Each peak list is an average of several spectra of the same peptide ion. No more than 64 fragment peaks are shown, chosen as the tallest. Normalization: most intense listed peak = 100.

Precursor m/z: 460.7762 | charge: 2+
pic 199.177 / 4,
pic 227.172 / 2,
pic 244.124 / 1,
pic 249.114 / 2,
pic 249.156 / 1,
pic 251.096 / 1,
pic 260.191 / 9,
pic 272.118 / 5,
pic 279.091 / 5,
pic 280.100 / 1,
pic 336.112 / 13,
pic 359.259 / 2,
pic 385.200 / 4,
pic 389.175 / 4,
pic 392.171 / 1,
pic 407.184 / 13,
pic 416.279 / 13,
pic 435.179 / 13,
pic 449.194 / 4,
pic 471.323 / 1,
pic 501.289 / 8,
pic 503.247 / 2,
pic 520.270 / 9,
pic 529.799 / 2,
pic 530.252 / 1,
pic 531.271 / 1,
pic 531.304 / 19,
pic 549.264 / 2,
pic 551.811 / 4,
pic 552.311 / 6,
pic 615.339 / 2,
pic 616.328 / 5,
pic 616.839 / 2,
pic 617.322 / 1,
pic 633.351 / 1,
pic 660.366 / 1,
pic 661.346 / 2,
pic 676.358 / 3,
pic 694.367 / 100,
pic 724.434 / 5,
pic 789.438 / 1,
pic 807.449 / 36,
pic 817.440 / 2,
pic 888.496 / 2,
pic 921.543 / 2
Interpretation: LLYDGVIK
Chance of being right: 0.99
Alternative assignments: none found
Modifications: none; Formula: C44H73N9O12; Calculated mass: 919.5379 Da
Peaks accounted for: y6 = 694.37, y7 = 807.45, y5 = 531.30, y4 = 416.28, internal YDG = 336.11, internal YDGV = 435.18, y2 = 260.19, internal DGV = 272.12, internal YD = 279.09, a2 = 199.18, internal DGVI = 385.20, internal LYDG = 449.19, y6-18 = 676.36, b6 = 661.35, b2 = 227.17, y3 = 359.26, internal YD-28 = 251.10, a6 = 633.35, internal LYD = 392.17, y7-18 = 789.44

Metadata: Organism: Zea mays. Fragmented by CID.